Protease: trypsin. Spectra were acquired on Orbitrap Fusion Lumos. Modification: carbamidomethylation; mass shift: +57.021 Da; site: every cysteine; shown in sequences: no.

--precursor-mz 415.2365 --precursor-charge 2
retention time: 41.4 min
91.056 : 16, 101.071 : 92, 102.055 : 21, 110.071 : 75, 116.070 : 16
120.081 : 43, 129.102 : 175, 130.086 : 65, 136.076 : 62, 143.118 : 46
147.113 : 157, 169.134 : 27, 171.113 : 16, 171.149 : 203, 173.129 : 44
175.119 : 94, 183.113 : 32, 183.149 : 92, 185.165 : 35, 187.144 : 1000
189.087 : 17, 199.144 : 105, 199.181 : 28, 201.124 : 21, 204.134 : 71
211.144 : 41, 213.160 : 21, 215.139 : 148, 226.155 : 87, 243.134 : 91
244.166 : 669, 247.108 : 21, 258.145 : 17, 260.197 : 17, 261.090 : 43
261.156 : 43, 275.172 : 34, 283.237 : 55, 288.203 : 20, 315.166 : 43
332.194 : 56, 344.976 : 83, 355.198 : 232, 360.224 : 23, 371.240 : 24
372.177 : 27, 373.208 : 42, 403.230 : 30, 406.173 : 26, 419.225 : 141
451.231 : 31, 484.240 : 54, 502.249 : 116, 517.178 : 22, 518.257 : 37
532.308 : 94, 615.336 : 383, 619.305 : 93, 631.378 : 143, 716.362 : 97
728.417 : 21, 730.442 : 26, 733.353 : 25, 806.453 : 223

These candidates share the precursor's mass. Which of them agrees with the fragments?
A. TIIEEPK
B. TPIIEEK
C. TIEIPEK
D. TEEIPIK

Best fit: A
Matched b and y ions per candidate: 7 for A, 3 for B, 5 for C and 3 for D.

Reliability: 99%
Peak annotations: 102.055 (E immonium) | 129.102 (y1-H2O) | 130.086 (y1-NH3) | 147.113 (y1) | 187.144 (a2) | 215.139 (b2) | 226.155 (y2-H2O) | 243.134 (IE internal) | 244.166 (y2) | 355.198 (y3-H2O) | 372.177 (IEE internal) | 373.208 (y3) | 484.240 (y4-H2O) | 502.249 (y4) | 615.336 (y5) | 728.417 (y6)
Another precursor seems to contribute: VVVLSGAGK (2+), giving 199.144 (b2) | 204.134 (y2) | 275.172 (y3) | 332.194 (y4) | 419.225 (y5) | 532.308 (y6) | 631.378 (y7) | 730.442 (y8)